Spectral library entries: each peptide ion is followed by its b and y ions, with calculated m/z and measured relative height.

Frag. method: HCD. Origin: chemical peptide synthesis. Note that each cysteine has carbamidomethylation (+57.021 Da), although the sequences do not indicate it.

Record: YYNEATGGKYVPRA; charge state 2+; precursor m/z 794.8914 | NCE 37
327.134   47 = b2
343.209   58 = y3
441.177   16 = b3
442.277   22 = y4
510.285   14 = y10++
605.341   32 = y5
790.457   21 = y7
847.478   85 = y8
948.526   100 = y9
1019.563   79 = y10
1148.606   38 = y11
1262.649   50 = y12

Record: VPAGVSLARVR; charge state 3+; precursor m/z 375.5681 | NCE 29
175.119   7 = y1
197.128   2 = b2
274.187   1 = y2
325.187   1 = b4
351.224   4 = y6++
400.759   3 = y7++
429.269   46 = y8++
464.788   100 = y9++
501.326   1 = y4
513.314   33 = y10++
701.442   4 = y6
857.532   1 = y8

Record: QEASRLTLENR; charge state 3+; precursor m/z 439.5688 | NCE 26
175.119   5 = y1
258.108   2 = b2
266.148   4 = y4++
289.162   20 = y2
418.204   33 = y3
451.264   7 = y7++
494.780   40 = y8++
530.299   100 = y9++
531.289   40 = y4
571.794   3 = b10++
594.820   20 = y10++
632.336   13 = y5
745.420   3 = y6

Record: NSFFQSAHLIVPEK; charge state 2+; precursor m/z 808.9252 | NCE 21
147.113   7 = y1
349.151   12 = b3
373.208   100 = y3
472.277   26 = y4
496.219   5 = b4
585.361   5 = y5
624.278   5 = b5
634.854   7 = y11++
698.445   5 = y6
708.388   19 = y12++
835.504   9 = y7
906.541   5 = y8
919.406   5 = b8
993.573   14 = y9
1032.490   7 = b9
1121.631   9 = y10
1145.574   23 = b10
1244.642   79 = b11
1268.700   12 = y11